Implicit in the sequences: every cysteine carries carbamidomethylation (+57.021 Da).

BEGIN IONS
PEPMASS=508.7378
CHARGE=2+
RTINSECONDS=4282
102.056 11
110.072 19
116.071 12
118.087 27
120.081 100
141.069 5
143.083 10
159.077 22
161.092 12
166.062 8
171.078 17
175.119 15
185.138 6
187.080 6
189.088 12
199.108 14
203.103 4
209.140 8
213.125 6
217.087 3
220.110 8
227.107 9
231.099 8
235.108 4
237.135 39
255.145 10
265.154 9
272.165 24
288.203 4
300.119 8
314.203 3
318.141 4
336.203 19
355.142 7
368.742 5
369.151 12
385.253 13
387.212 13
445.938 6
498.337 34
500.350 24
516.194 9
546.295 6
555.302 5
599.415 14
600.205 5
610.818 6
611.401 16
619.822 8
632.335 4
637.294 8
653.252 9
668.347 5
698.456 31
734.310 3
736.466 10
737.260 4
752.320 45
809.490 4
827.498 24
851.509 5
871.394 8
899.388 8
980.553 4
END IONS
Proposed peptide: VHVGDEDFV
Probability: 98%
Chemical formula: C45H65N11O16
Precursor mass error: -0.0 ppm
Explained intensity: 37%
Cleavages seen: 5 of 8
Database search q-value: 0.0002
Taxon: Homo sapiens
Order not fixed by the main ion series: V1-H2, G4-E6
Peak labels: 102.056 is immonium E, 110.072 is immonium H, 118.087 is y1, 120.081 is immonium F, 209.140 is a2, 237.135 is b2, 265.154 is y2, 336.203 is b3, 637.294 is b6, 734.310 is b7-H2O, 752.320 is b7, 871.394 is a8, 899.388 is b8

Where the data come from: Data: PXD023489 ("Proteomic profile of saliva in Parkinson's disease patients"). Sample organism: Homo sapiens. The study asks whether the salivary proteome differs between Parkinson's disease patients and age- and sex-matched healthy controls, as a potential source of biomarkers. Saliva from 24 patients and 15 controls was analysed by label-free LC-MS/MS, and upstream regulators were predicted. Experimental condition: material: saliva. Digestion was done with trypsin. The instrument in this experiment was Q Exactive.